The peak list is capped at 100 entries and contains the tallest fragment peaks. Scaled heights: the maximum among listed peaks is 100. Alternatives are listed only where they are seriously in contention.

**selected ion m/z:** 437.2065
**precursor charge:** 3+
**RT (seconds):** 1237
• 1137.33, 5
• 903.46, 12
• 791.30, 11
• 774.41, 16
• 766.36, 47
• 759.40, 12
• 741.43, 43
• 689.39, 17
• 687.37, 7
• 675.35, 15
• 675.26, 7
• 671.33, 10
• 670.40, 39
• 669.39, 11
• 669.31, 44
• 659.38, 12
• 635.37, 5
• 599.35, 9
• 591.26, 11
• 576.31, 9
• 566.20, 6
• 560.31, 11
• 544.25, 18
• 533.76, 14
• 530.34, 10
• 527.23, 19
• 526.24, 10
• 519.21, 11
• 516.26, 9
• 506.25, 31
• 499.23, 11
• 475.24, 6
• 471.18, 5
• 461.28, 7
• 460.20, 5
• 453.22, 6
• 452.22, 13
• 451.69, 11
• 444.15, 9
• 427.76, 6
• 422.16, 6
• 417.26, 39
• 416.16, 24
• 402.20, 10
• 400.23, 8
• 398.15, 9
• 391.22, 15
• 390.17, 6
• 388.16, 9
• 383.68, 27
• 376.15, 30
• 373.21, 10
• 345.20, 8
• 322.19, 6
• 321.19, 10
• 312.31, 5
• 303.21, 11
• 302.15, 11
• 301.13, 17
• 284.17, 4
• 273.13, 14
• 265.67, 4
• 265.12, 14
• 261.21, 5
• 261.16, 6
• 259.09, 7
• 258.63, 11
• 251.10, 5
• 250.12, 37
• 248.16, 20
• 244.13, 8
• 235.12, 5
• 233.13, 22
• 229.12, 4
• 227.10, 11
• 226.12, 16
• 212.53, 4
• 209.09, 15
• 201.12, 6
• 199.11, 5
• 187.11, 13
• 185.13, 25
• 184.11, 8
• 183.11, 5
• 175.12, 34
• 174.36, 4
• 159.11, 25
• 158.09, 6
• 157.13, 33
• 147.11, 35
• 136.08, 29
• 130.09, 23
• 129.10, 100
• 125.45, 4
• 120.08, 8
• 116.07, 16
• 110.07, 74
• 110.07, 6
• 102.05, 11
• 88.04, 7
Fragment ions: 129.10: y(1)-H2O; 110.07: Imm-H; 766.36: y(6); 669.31: y(5); 147.11: y(1); 506.25: y(4); 376.15: internal PYD; 136.08: Imm-Y; 383.68: y(6) 2+; 416.16: internal DYH; 130.09: y(1)-NH3; 248.16: y(2); 527.23: b(4)-NH3; 544.25: b(4); 226.12: b(2)-H2O; 116.07: y(2)-NH3 2+; 391.22: y(3); 187.11: y(3)-H2O 2+; 452.22: y(7) 2+; 519.21: internal PYDE(me); 451.69: b(7)-NH3 2+; 591.26: y(9) 2+; 227.10: b(2)-NH3; 373.21: y(3)-H2O; 526.24: b(4)-H2O; 516.26: a(4); 244.13: b(2); 88.04: Imm-D; 390.17: b(3)-NH3; 422.16: internal YDE(me); 460.20: b(7) 2+
Assignment: KDYHPYDE(me)TK
Confidence in the match: high
Modified residues: methylation on E8
Calculated mass: 1308.5986 Da
Mass error: -0.7 ppm
Intensity explained: 46%
Backbone bonds with an ion: 9 of 9

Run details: The sample derives from Prevotella intermedia ATCC 25611 = DSM 20706. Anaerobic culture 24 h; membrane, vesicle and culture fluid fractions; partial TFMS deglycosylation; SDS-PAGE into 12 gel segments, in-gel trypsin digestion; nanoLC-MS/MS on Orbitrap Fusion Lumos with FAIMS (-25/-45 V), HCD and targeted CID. Recorded for this sample: strain: ATCC 25611; medium: brain-heart infusion and tryptic soy broth with hemin, vitamin K and cysteine; time: 24 h growth. Proteins were digested with trypsin. Measurements were performed with Orbitrap Fusion Lumos as the instrument.